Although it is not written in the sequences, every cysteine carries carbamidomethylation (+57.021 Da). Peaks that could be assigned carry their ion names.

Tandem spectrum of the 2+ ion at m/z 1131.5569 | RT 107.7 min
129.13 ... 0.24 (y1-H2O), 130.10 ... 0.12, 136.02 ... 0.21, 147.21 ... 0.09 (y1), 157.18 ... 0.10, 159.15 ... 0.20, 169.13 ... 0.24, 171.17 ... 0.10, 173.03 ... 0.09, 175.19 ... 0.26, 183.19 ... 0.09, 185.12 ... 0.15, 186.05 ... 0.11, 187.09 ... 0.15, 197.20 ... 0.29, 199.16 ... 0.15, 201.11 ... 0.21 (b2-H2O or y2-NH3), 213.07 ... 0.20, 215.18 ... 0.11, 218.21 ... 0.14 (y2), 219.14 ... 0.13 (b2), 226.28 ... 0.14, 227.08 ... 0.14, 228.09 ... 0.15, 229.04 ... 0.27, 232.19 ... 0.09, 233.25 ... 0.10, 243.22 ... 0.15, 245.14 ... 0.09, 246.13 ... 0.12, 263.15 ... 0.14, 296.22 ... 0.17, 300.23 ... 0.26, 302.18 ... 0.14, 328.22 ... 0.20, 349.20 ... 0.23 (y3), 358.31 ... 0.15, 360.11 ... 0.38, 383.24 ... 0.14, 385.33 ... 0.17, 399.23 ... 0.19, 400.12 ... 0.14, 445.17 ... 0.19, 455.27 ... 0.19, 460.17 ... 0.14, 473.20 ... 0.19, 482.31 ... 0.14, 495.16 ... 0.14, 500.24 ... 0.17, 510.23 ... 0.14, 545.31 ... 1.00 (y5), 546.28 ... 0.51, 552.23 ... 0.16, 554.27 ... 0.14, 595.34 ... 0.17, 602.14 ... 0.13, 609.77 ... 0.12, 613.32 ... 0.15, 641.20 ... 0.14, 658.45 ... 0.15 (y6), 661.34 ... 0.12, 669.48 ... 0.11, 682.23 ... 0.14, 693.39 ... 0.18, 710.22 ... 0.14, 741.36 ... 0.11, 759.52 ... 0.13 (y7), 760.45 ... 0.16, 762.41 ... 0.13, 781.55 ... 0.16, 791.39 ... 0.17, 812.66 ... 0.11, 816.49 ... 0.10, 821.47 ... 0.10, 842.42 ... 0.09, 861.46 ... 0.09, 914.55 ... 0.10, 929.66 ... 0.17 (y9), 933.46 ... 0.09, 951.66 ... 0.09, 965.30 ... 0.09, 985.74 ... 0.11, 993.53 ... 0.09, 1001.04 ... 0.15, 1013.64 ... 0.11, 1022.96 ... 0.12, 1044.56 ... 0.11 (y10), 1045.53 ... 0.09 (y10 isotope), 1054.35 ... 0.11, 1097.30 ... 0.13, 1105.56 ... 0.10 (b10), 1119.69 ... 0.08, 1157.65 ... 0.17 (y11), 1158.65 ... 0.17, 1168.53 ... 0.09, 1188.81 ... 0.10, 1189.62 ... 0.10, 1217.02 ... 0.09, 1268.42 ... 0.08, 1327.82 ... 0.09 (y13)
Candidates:
1. MSDPDM(+15.99)IEGIIDAVTIPVMAK - 0.99
Modified residues: oxidation on M6 | Elemental formula: C97H164N22O33S3 | Theoretical neutral mass: 2261.0993 Da | From protein: Pyridoxal 5'-phosphate synthase subunit PdxS (pdxS, A0QWG8) | Position in protein: 70-90 | Species: Mycolicibacterium smegmatis

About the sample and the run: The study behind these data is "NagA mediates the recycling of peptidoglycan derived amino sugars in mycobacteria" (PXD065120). The biological material was derived from Mycolicibacterium smegmatis. Sample conditions: material: whole cells; medium: Middlebrook 7H9; time: mid-exponential phase (OD600 0.8); genotype: wild type. Digestion of the proteins employed trypsin. Instrument | Orbitrap Fusion. Expect fragment mass errors of up to 0.5 m/z.